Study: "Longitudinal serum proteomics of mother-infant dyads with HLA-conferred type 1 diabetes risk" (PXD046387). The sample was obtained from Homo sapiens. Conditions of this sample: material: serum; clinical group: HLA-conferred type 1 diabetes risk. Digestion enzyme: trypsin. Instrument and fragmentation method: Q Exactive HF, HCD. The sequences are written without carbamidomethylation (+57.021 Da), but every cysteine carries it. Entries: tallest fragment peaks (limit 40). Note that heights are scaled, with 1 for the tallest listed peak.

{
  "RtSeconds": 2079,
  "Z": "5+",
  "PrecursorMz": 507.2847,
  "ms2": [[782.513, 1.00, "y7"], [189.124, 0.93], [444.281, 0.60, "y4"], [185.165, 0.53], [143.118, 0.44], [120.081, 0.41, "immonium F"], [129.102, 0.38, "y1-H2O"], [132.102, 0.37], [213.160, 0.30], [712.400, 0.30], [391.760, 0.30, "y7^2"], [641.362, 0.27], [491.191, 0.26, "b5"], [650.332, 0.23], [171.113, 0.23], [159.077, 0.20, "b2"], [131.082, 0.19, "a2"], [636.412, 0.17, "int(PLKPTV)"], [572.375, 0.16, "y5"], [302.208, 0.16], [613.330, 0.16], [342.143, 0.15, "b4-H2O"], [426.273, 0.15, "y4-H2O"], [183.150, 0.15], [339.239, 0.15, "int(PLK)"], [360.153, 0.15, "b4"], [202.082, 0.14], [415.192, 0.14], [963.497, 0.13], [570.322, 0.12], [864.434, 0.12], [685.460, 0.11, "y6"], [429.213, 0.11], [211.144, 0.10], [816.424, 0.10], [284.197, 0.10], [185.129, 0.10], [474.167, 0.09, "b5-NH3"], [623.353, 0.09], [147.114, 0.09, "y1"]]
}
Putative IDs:
- SASNMAIVDVKMVSGFIPLKPTVK, 90%
PTMs: none
Molecular formula: C114H194N28O32S2
Calculated mass: 2531.3855 Da
From protein: Alpha-2-macroglobulin (A2M, P01023)
Residues: 1374-1397
Taxon: Homo sapiens
Observed mass: 2531.387 Da
Order not fixed by the main ion series: S1-A2, S3-N4, A6-I17, P21-V23
Probably mixed in: LVAASQAALGL (2+, m/z 507.30): y1 132.102, y2 189.124, b2 213.160, b3 284.197, y3 302.208, b6 570.322, b7 641.362, b8 712.400